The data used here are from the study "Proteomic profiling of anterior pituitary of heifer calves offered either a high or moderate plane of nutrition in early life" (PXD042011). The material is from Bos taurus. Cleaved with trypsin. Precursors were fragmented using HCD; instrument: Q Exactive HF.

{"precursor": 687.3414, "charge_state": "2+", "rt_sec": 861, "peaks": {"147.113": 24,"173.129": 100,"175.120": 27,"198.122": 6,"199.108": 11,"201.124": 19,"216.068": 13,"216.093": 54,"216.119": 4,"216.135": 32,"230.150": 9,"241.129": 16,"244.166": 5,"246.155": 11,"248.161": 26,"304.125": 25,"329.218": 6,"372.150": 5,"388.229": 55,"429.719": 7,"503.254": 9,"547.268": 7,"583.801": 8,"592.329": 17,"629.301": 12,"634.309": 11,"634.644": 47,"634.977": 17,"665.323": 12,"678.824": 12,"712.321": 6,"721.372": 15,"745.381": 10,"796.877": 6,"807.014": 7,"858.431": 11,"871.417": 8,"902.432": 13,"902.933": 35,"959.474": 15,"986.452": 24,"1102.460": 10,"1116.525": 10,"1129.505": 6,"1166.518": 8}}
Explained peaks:
m/z 175.120: y1 +R
m/z 388.229: y3 +NV
m/z 503.254: y4 +D
m/z 745.381: y6 +LE
m/z 1116.525: y9 +NQE
m/z 629.301: b5
m/z 871.417: b7 +LE
m/z 986.452: b8 +D
m/z 241.129: b2-NH3
m/z 678.824: precursor-NH3²⁺
m/z 372.150: int. NQE
Proposed sequence: TRNQELEDNVR 99%
Mass error: -0.9 ppm
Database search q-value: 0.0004
From protein: Basement membrane-specific heparan sulfate proteoglycan core protein (HSPG2, A0AAA9TDR0)
Species: Bos taurus
Precursor neutral mass: 1372.668 Da